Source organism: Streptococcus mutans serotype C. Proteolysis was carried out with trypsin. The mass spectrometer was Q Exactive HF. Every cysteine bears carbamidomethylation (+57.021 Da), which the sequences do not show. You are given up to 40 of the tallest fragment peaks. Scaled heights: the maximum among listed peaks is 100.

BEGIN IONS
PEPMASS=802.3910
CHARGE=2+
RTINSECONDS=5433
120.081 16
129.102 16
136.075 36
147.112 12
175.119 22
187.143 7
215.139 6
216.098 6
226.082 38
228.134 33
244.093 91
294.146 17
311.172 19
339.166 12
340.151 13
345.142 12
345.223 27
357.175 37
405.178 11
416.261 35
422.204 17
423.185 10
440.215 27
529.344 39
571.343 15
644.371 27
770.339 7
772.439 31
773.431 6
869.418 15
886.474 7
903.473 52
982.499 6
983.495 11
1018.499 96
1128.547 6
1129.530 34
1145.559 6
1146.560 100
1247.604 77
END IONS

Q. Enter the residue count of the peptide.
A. 14 amino acid residues.

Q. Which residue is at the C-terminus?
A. R, that is, arginine.

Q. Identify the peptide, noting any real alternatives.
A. ENLTQDMQDIAGLR
Estimated confidence: 99%

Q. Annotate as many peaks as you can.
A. y1 = 175.119 | int(LT-CO) = 187.143 | int(LT) = 215.139 | a2 = 216.098 | b2-H2O = 226.082 | int(NL) = 228.134 | b2 = 244.093 | b3-H2O = 339.166 | b3-NH3 = 340.151 | int(TQD) = 345.142 | y3 = 345.223 | b3 = 357.175 | y4 = 416.261 | b4-H2O = 440.215 | y5 = 529.344 | y6 = 644.371 | y7 = 772.439 | y8 = 903.473 | y9 = 1018.499 | y10-H2O = 1128.547 | y10-NH3 = 1129.530 | y10 = 1146.560 | y11 = 1247.604

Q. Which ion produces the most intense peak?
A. The ion y10 gives the peak at m/z 1146.560; it corresponds to the last 10 residues (QDMQDIAGLR), charge 1+.

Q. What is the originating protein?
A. GTP pyrophosphokinase family protein (IGS65_003010, A0AAX1K4L0), residues 62 to 75.

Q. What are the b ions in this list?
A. b2 and b3.